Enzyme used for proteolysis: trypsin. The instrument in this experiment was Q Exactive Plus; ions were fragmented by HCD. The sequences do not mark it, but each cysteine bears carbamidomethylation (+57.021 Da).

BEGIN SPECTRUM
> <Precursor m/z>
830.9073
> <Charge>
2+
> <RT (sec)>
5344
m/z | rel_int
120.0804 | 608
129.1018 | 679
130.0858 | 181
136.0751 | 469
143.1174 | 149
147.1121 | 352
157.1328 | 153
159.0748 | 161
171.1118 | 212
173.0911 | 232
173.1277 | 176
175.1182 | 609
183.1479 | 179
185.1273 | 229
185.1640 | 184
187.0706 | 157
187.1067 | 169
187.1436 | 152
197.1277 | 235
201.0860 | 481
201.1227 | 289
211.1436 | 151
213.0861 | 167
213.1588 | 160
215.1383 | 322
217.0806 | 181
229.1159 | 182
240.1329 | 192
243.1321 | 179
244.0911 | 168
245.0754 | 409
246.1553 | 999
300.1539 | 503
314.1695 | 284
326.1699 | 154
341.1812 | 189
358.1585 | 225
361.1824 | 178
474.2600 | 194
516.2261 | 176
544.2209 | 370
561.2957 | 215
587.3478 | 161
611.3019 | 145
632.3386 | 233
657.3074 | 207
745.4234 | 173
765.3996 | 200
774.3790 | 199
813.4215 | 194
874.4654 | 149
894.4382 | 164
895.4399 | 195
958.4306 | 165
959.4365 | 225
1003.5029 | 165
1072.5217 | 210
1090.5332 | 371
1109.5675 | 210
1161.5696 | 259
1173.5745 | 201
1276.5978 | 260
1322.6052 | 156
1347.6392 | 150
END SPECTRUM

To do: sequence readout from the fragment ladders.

With m/z 830.9073 and charge 2+, the precursor has a neutral mass of 1659.800 Da.

In the y series, reading runs from the C-terminus and begins at water plus a proton (19.018):
y1 175.1182: +156.1004 = R
y2 246.1553: +71.0371 = A
y3 361.1824: +115.0271 = a gap consistent with D
y4 474.2600: +113.0776 = L/I
y5 561.2957: +87.0357 = S
y6 632.3386: +71.0429 = A
y7 745.4234: +113.0848 = L/I
y8 874.4654: +129.0420 = E
y9 1003.5029: +129.0375 = E
y10 1090.5332: +87.0303 = S
y11 1161.5696: +71.0364 = A
y12 1276.5978: +115.0282 = D
y13 1347.6392: +71.0414 = A
Remaining mass between the last y ion and MH+: 313.17 = a gap of unknown composition

b fragments, read from the N-terminus, starting with one proton (1.007):
b2 201.0860: +200.0787 = maybe A + E; order not shown
b3 314.1695: +113.0835 = L/I

That gives {200.0787}LADASEELASL{115.0271}AR; these steps do not settle the rest. Mass does not tell L from I, so L stands for either.

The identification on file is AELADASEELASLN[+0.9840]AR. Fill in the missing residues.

- AE: calculated 200.080, observed 200.0787
- N[+0.9840]: calculated 115.027, observed 115.0271
The whole peptide comes to 1659.795 Da, against 1659.800 measured.

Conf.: almost certain, 99%
Labelled peaks: y1 +R 175.1182 | y2 +A 246.1553 | y3 +N[+0.9840] 361.1824 | y4 +L 474.2600 | y5 +S 561.2957 | y6 +A 632.3386 | y7 +L 745.4234 | y8 +E 874.4654 | y9 +E 1003.5029 | y10 +S 1090.5332 | y11 +A 1161.5696 | y12 +D 1276.5978 | y13 +A 1347.6392 | b2 +AE 201.0860 | b3 +L 314.1695 | y10-H2O 1072.5217 | a2 173.0911 | internal LAD 300.1539